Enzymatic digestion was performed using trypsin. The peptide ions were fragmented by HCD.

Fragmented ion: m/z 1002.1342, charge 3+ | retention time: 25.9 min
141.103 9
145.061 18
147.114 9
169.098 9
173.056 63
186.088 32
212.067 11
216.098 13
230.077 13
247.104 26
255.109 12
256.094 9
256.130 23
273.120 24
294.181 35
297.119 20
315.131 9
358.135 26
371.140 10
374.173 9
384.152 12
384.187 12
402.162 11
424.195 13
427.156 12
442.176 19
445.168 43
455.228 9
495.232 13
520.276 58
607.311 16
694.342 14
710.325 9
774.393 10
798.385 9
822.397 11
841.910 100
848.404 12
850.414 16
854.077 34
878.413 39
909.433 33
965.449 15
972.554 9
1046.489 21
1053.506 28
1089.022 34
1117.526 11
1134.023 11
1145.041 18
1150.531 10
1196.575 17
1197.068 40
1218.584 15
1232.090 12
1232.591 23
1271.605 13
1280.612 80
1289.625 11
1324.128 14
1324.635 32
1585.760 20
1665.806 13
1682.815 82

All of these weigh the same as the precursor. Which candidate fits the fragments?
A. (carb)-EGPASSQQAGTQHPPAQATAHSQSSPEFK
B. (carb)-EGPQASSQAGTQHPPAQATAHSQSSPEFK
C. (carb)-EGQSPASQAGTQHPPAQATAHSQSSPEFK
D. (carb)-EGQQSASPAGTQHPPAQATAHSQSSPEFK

C fits best. For the b and y ions, the match counts are 20 for A, 21 for B, 25 for C and 22 for D.

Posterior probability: 99%
Matched peaks: 841.910 y16(2+); 1682.815 y16; 1280.612 y25(2+); 173.056 b1; 520.276 y4; 445.168 b4; 1197.068 y23(2+) isotope; 294.181 y2; 1089.022 y21(2+); 909.433 y8; 186.088 int(GQ); 1324.635 y26(2+) isotope; 1053.506 y20(2+); 358.135 b3; 273.120 int(GQS); 1232.591 y24(2+) isotope; 256.130 int(SPA); 1046.489 y9; 1585.760 y15; 145.061 a1; 1196.575 y23(2+); 607.311 y5; 1218.584 y11; 694.342 y6; 1324.128 y26(2+); 1271.605 y12-H2O; 230.077 b2; 424.195 int(GTQH); 216.098 int(QS); 1665.806 y16-NH3; 1232.090 y24(2+); 427.156 b4-H2O; 255.109 int(GQS-H2O); 384.187 int(QSPA); 822.397 y7; 212.067 b2-H2O; 1117.526 y10; 1289.625 y12; 710.325 b14(2+); 147.114 y1; 169.098 int(PA); 141.103 int(PA-CO); 455.228 int(PASQA); 374.173 int(PEF)